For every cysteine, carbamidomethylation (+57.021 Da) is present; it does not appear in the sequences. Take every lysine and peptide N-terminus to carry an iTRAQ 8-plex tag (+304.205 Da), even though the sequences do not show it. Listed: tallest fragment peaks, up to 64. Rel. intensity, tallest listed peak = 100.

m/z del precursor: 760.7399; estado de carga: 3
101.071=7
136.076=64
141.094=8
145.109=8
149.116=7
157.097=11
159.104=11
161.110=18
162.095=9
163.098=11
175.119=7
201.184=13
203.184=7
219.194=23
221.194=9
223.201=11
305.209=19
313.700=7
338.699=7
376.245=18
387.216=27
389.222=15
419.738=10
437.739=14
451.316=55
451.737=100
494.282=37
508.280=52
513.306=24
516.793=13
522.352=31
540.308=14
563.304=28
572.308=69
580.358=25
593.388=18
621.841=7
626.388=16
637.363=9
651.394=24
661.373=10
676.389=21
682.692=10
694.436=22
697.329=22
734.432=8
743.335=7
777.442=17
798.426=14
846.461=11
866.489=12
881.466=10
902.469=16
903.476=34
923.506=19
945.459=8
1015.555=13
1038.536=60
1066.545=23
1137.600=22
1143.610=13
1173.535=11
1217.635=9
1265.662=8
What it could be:
- AHIM[Oxidation]EIQVN[Deamidated]GGDTAAK [firm, 99%]
Mods: oxidation on M4 and deamidation on N9; Molecular formula: C83[13C]14H162N26[15N]2O32S; Theoretical neutral mass: 2279.2041 Da; Precursor error: -2.7 ppm; Share of listed intensity explained: 53%; Source protein: 60S ribosomal protein L3 (PHATR_13361, B5Y405); Residues: 176-191; Organism: Phaeodactylum tricornutum
Annotation: 101.071 imm. Q, 305.209 cleaved tag, 313.700 b3++, 376.245 b1+, 387.216 b4++, 451.316 y1+, 451.737 b5++, 508.280 b6++, 513.306 b2+, 522.352 y2+, 563.304 b7-H2O++, 572.308 b7++, 593.388 y3+, 621.841 b8++, 626.388 b3+, 694.436 y4+, 866.489 y6+, 902.469 b5+, 923.506 y7+, 1015.555 b6+, 1038.536 y8+, 1137.600 y9+, 1143.610 b7+, 1265.662 y10+

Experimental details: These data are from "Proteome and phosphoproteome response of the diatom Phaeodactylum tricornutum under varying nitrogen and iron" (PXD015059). organism=Phaeodactylum tricornutum. Experimental condition: material: cells. The protease used was trypsin. Acquired on LTQ Orbitrap Velos.